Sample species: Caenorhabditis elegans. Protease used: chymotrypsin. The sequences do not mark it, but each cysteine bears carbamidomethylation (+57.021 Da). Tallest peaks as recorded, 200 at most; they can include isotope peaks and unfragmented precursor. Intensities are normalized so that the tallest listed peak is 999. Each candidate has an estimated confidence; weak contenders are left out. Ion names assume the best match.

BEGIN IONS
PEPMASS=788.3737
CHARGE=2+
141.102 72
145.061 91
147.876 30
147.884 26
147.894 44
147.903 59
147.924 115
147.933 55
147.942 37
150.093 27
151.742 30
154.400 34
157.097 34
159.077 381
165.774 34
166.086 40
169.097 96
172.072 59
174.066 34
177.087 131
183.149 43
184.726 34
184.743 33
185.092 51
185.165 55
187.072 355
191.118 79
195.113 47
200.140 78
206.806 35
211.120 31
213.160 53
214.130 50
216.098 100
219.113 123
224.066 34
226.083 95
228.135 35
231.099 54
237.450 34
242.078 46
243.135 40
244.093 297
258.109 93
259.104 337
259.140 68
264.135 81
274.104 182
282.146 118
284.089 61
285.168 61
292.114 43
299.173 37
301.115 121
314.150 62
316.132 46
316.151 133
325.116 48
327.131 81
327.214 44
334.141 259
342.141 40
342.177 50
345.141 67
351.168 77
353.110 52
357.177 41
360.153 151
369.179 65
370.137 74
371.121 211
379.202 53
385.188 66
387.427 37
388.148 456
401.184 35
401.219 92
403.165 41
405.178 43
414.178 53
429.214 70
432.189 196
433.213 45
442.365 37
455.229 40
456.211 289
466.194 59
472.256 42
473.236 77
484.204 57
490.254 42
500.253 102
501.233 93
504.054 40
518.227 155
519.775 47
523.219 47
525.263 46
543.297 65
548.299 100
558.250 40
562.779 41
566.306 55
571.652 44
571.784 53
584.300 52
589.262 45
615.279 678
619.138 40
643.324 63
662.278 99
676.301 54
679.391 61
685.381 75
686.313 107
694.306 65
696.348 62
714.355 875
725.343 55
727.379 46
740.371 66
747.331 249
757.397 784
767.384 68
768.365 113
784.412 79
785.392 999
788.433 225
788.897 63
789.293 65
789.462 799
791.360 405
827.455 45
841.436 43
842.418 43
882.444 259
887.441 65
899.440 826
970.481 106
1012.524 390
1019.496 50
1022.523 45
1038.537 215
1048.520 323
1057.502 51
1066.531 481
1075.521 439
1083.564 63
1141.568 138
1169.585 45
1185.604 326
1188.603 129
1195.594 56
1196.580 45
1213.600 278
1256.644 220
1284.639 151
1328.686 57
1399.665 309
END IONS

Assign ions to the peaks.
  177.087 y2
  292.114 y3
  694.306 y7
  791.360 y8
  1075.521 y11
  1188.603 y12
  145.061 b2
  259.104 b3
  388.148 b4
  501.233 b5
  558.250 b6
  714.355 b7
  785.392 b8
  882.444 b9
  490.254 b10++
  1066.531 b11
  1213.600 b12
  1284.639 b13
  1399.665 b14
  159.077 y2-H2O
  274.104 y3-H2O
  345.141 y4-H2O
  676.301 y7-H2O
  1057.502 y11-H2O
  242.078 b3-NH3
  370.137 b4-H2O
  371.121 b4-NH3
  484.204 b5-NH3
  696.348 b7-H2O
  767.384 b8-H2O
  768.365 b8-NH3
  433.213 b9-NH3++
  1048.520 b11-H2O
  1195.594 b12-H2O
  1196.580 b12-NH3
  360.153 a4
  473.236 a5
  757.397 a8
  1038.537 a11
  1185.604 a12
  1256.644 a13
  141.102 internal AP-CO
  157.097 internal PS-CO
  169.097 internal AP
  172.072 internal GN
  185.092 internal PS
  187.072 internal AD
  191.118 internal FA-CO
  195.113 internal PP
  214.130 internal GR
  216.098 internal NE-CO
  219.113 internal FA
  226.083 internal NE-H2O
  243.135 internal EI
  244.093 internal NE
  258.109 internal ADA
  264.135 internal PPS-H2O
  282.146 internal PPS
  285.168 internal GRA
  301.115 internal GNE
  327.214 internal IGR
  334.141 internal FAD
  357.177 internal NEI
  405.178 internal FADA
  429.214 internal PPSF
  500.253 internal PPSFA
  518.227 internal PSFAD
  589.262 internal PSFADA
  615.279 internal PPSFAD

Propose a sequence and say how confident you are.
{"SGNEIGRAPPSFADAS": 0.99}

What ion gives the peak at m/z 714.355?
m/z 714.355 is labelled b7, which refers to the first 7 residues (SGNEIGR), charge 1+.